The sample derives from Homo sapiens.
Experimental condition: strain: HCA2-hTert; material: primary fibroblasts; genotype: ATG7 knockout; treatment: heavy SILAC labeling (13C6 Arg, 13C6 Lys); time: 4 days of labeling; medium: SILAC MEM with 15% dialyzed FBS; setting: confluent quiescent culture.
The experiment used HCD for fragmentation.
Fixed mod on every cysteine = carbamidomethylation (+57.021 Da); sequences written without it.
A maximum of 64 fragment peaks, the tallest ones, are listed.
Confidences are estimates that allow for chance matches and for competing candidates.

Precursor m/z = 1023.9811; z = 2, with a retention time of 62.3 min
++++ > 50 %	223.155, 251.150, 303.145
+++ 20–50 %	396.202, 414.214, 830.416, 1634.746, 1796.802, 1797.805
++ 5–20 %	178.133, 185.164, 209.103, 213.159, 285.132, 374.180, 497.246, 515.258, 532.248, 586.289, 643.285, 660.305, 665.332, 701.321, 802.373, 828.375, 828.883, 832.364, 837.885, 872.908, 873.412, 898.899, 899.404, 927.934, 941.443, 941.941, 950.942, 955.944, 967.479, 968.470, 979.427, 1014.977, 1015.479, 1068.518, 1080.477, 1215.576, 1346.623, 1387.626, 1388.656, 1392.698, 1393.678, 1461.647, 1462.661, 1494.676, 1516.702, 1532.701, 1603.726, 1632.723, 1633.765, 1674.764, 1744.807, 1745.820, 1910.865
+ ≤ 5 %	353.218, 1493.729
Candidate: HLYTADMFTHGIQSAAHF
Est. probability: 99%
Modifications: none
Molecular formula: C93H131N25O26S
Calculated monoisotopic mass: 2045.9418 Da
Matched intensity: 80%
Protein match: Thioredoxin domain-containing protein 5 (TXNDC5, Q8NBS9)
Position in protein: 64-81
Neutral mass: 2045.948 Da
Order not fixed by the main ion series: H1-L2, G11-I12, S14-A15
Peak labels:
303.145,y2 +HF
374.180,y3 +A
532.248,y5 +SA
660.305,y6 +Q
830.416,y8 +GI
967.479,y9 +H
1068.518,y10 +T
1215.576,y11 +F
1346.623,y12 +M
1461.647,y13 +D
1532.701,y14 +A
1633.765,y15 +T
1796.802,y16 +Y
898.899,y16^2+
251.150,b2 +HL
414.214,b3 +Y
515.258,b4 +T
586.289,b5 +A
701.321,b6 +D
832.364,b7 +M
979.427,b8 +F
1080.477,b9 +T
1387.626,b12 +HGI
1744.807,b16
872.908,b16^2+
941.443,b17^2+ +H
285.132,y2-18
643.285,y6-17
396.202,b3-18
497.246,b4-18
828.375,b15-18^2+
828.883,b15-17^2+
223.155,a2
1014.977,p-18^2+
1015.479,p-17^2+
209.103,internal-AH
873.412,b16^2+ iso1
899.404,y16^2+ iso1
941.941,b17^2+ iso1
1462.661,y13 iso1
1745.820,b16 iso1
1797.805,y16 iso1